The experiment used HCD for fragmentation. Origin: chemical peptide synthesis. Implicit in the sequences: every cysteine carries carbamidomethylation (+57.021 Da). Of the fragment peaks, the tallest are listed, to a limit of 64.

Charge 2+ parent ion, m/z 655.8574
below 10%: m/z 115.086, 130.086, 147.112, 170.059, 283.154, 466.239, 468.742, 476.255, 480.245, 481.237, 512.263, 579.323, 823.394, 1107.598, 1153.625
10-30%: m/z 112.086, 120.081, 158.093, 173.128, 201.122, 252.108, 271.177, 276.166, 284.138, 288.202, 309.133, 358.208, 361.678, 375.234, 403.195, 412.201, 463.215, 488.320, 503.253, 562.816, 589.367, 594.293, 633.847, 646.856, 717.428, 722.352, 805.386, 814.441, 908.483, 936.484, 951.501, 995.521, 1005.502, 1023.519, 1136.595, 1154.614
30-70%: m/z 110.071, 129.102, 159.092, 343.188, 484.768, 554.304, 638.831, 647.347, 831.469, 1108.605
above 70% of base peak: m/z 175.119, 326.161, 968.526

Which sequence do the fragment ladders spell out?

Precursor m/z 655.8574, charge 2+, neutral mass 1309.700 Da.

y series read C-terminus first; origin at water plus a proton (19.018):
y1 175.119: +156.101 = R
y2 288.202: +113.083 = L/I
y3 375.234: +87.032 = S
y4 488.320: +113.086 = L/I
y5 589.367: +101.047 = T
y6 717.428: +128.061 = Q
y7 831.469: +114.041 = N
y8 968.526: +137.057 = H
Beyond the last y ion, up to the whole peptide (MH+): 342.18 = possibly R + W

b series (read from the N-terminus; start 1.007, a proton):
b2 343.188: +342.181 = possibly R + W
b3 480.245: +137.057 = H
b4 594.293: +114.048 = N
b5 722.352: +128.059 = Q
b6 823.394: +101.042 = T
b7 936.484: +113.090 = L/I
b8 1023.519: +87.035 = S
b9 1136.595: +113.076 = L/I
MH+ less water exceeds the last b ion by 156.10, corresponding to R

Combined: [342.181]HNQTLSLR. These steps give only the mass of each gap. Read L as L or I.

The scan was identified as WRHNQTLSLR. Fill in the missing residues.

- WR: calculated 342.180, observed 342.181
The whole peptide comes to 1309.700 Da, against 1309.700 measured.

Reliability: 99%
Marked peaks: 110.07 = Imm-H | 112.09 = Imm-R-NH3 | 158.09 = y1-NH3 | 159.09 = Imm-W | 173.13 = internal LS-CO | 175.12 = y1 | 201.12 = internal LS | 252.11 = internal HN | 271.18 = y2-NH3 | 288.20 = y2 | 326.16 = b2-NH3 | 343.19 = b2 | 358.21 = y3-NH3 | 361.68 = b5++ | 375.23 = y3 | 403.20 = b6-H2O++ | 412.20 = b6++ | 463.22 = b3-NH3 | 468.74 = b7++ | 476.26 = y8-NH3++ | 480.25 = b3 | 484.77 = y8++ | 488.32 = y4 | 503.25 = b8-H2O++ | 512.26 = b8++ | 554.30 = y9-NH3++ | 562.82 = y9++ | 589.37 = y5 | 594.29 = b4 | 646.86 = precursor-H2O++ | 647.35 = precursor-NH3++ | 717.43 = y6 | 722.35 = b5 | 805.39 = b6-H2O | 814.44 = y7-NH3 | 823.39 = b6 | 831.47 = y7 | 908.48 = a7 | 936.48 = b7 | 951.50 = y8-NH3 | 968.53 = y8 | 995.52 = a8 | 1005.50 = b8-H2O | 1023.52 = b8 | 1107.60 = y9-NH3 | 1108.61 = a9 | 1136.60 = b9